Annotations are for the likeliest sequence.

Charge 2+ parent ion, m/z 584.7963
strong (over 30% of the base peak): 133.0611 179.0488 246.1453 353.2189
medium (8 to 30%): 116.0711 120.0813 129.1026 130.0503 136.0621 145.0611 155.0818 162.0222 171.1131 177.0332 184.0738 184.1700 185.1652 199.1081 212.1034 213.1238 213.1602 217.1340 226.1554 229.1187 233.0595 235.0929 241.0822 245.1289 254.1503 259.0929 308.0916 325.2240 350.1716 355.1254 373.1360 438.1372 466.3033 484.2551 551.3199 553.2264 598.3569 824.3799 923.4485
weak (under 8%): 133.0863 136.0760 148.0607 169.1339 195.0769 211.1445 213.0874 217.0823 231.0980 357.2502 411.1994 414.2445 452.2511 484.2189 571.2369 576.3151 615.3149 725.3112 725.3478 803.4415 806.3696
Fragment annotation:
- y(1), 133.0611
- y(2), 246.1453
- y(6), 598.3569
- b(2), 259.0929
- b(3), 373.1360
- b(5), 571.2369
- b(7), 725.3112
- b(8), 824.3799
- b(9), 923.4485
- y(2)-NH3, 229.1187
- b(2)-H2O, 241.0822
- b(3)-H2O, 355.1254
- b(5)-H2O, 553.2264
- b(8)-H2O, 806.3696
- a(2), 231.0980
- internal-PGV, 254.1503
- internal-PGVV, 353.2189
- internal-PTPGV, 452.2511
- internal-PGVVI, 466.3033
- internal-PTPGVV, 551.3199
Leading candidate: EENPTPGVVIN (very high, 99%)
Modifications: none | Elemental formula: C50H81N13O19 | Mass error: +0.8 ppm | Matched intensity: 44% | Bonds covered: 7 of 10 | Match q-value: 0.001 | Protein match: Legumain (Lgmn, O89017) | Position in protein: 80-90 | Taxon: Mus musculus | Stretches of unproven order: P4-T5, P6-G7

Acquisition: Species sampled: Mus musculus. Experimental condition: material: liver; strain: C57BL/KS; genotype: Lepr db/+; health: lean control; time: age 15 weeks. Enzyme field: none; sample not digested. Fragmentation method: HCD.